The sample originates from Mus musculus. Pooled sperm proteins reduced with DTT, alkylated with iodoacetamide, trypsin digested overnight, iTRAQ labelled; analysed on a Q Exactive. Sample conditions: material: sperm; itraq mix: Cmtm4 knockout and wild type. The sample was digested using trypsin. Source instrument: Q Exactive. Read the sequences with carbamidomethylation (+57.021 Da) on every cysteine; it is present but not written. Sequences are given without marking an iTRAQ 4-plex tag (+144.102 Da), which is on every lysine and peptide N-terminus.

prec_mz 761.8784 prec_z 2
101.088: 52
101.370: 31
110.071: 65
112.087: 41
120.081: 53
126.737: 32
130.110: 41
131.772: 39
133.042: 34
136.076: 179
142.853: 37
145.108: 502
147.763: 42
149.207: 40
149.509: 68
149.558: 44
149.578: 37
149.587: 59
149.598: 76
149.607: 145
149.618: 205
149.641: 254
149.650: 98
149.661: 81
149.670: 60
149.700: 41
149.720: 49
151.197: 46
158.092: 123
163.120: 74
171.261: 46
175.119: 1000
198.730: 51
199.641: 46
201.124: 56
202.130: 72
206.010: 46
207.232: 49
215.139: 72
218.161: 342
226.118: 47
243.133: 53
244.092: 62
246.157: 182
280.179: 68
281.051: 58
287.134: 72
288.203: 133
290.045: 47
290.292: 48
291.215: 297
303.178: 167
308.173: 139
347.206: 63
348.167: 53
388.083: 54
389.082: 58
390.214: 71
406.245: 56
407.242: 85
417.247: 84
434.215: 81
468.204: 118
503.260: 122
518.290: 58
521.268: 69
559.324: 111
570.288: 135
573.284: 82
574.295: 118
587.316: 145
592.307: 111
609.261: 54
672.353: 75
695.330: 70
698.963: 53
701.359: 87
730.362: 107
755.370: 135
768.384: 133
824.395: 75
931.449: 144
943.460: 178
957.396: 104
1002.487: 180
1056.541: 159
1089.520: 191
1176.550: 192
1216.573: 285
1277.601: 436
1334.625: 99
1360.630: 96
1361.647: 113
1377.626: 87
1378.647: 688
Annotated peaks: y1 +R 175.119, y3 +LE 417.247, y4 +T 518.290, y6 +SY 768.384, y7 +Y 931.449, y8 +A 1002.487, y9 +S 1089.520, y10 +S 1176.550, y11 +T 1277.601, b1 +T 246.157, b2 +T 347.206, b4 +SS 521.268, b5 +A 592.307, b6 +Y 755.370, y1-NH3 158.092, y2-NH3 287.134, b4-H2O 503.260, b5-H2O 574.295, b7-H2O 824.395, a1 218.161, a3 406.245, immonium R-NH3 112.087, immonium Y 136.076, tag ion 145.108
Putative peptide: TTSSAYSYTLER
How sure: 0.99
Close rivals: none
Modified residues: only the fixed ones; Calculated mass: 1521.7433 Da; Mass error: -0.7 ppm; Intensity explained: 41%; Cleavages seen: 9 of 11; Protein: Pyruvate dehydrogenase phosphatase regulatory subunit, mitochondrial (Pdpr, Q7TSQ8); Residues: 798-809; Protein's organism: Mus musculus; Precursor neutral mass: 1521.742 Da